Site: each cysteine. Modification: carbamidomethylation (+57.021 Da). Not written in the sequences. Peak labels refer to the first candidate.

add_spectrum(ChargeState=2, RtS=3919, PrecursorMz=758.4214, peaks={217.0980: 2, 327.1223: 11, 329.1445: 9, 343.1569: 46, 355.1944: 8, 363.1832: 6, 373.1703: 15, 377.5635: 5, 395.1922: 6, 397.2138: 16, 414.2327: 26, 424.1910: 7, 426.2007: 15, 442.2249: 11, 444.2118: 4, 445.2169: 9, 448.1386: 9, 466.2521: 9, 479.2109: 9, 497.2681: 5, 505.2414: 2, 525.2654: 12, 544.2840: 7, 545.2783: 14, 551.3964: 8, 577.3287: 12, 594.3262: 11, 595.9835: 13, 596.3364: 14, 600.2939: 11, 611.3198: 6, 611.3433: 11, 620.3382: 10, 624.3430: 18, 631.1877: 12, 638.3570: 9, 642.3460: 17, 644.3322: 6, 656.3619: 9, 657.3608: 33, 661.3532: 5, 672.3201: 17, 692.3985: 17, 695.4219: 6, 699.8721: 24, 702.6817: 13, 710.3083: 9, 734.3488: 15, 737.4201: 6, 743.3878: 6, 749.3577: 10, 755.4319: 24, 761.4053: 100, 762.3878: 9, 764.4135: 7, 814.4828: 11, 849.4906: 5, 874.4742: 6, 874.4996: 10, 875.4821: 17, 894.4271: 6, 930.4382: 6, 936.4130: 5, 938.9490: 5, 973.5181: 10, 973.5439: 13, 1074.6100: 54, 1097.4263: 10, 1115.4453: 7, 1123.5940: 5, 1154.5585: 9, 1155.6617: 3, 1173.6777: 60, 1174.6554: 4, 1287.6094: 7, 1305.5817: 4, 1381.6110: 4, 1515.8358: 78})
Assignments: 761.4053 is y(7), 1515.8358 is parent, 1173.6777 is y(11), 1074.6100 is y(10), 343.1569 is b(4), 414.2327 is a(5), 755.4319 is b(8), 699.8721 is y(14)-H2O(2+), 624.3430 is b(7)-H2O, 642.3460 is b(7), 973.5439 is y(9), 577.3287 is y(5), 525.2654 is b(6)-H2O, 442.2249 is b(5), 874.4996 is y(8), 363.1832 is y(3), 743.3878 is y(7)-H2O, 737.4201 is b(8)-H2O, 1155.6617 is y(11)-H2O
Proposed sequence: VGDAVTVLPSLTESK (prob. 0.99)
Error: +6.0 ppm | Intensity explained: 49%

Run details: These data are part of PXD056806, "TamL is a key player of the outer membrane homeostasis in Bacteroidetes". The biological source of the sample is Flavobacterium johnsoniae. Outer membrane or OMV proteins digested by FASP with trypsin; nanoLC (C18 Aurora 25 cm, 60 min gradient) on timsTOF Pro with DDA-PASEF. Proteins were digested with trypsin. Instrument | timsTOF Pro.